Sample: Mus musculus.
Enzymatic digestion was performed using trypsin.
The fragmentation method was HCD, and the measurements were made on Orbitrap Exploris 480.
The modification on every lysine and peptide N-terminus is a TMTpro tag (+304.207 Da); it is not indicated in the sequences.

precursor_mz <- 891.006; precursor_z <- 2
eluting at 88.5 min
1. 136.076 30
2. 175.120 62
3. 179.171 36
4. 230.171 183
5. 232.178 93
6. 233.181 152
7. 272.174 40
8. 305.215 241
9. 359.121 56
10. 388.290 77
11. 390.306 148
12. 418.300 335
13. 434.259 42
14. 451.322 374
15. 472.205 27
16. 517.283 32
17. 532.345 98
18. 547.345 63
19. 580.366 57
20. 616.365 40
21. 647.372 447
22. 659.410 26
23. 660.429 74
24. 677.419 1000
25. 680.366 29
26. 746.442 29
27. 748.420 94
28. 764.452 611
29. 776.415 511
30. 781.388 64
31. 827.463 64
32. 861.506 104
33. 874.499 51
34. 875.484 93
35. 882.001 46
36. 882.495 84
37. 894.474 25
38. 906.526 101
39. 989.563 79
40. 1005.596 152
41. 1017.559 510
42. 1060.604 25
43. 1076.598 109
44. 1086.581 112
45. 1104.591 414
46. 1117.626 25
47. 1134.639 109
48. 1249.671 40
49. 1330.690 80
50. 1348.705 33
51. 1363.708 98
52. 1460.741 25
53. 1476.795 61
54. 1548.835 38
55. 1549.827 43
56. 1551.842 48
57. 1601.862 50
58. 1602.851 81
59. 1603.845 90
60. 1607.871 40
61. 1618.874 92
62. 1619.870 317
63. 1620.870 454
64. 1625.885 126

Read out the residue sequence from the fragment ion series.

In neutral form, the 2+ precursor at m/z 891.006 has a mass of 1779.997 Da.

y-ion series, C-terminus onward, starting at 19.018 (water plus a proton):
y1 451.322: +432.304 = K(+304.21)
y2 580.366: +129.044 = E
y3 677.419: +97.053 = P
y4 764.452: +87.033 = S
y6 1005.596: +241.144 = a gap that may be L/I + Q (this step gives no order)
y7 1134.639: +129.043 = E
y8 1249.671: +115.032 = D
y9 1363.708: +114.037 = N
Last y ion to whole peptide (MH+): 417.30 = L/I with the terminal +304.21

b ions, from the N-terminus, starting at a proton (1.007):
b1 418.300: +417.293 = L/I with the terminal +304.21
b2 532.345: +114.045 = N
b3 647.372: +115.027 = D
b4 776.415: +129.043 = E
b6 1017.559: +241.144 = a gap that may be L/I + Q (this step gives no order)
b7 1104.591: +87.032 = S
b9 1330.690: +226.099 = a gap that may be E + P (this step gives no order)
Interval from the last b ion to the full peptide (MH+ less H2O): 432.30 = K(+304.21)

The steps fix LNDE{241.144}SPEK, where a mass stands for residues that they leave open. L is written for L/I.

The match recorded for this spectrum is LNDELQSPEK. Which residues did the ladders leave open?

241.144 = LQ (calculated 241.143)
Its calculated mass is 1779.986 Da, and the precursor gives 1779.997.

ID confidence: confident
Ion assignments: tag ion 305.22, internal NDE 359.12, a1+ 390.31, b1+ 418.30, y1+ 451.32, internal NDEL 472.21, b2+ 532.35, y2+ 580.37, b3+ 647.37, y3-H2O+ 659.41, y3+ 677.42, y4-H2O+ 746.44, a4+ 748.42, y4+ 764.45, b4+ 776.42, y5-H2O+ 874.50, y5-NH3+ 875.48, prec-H2O++ 882.00, prec-NH3++ 882.50, a6+ 989.56, y6+ 1005.60, b6+ 1017.56, a7+ 1076.60, b7-H2O+ 1086.58, b7+ 1104.59, y7+ 1134.64, y8+ 1249.67, b9+ 1330.69, y9+ 1363.71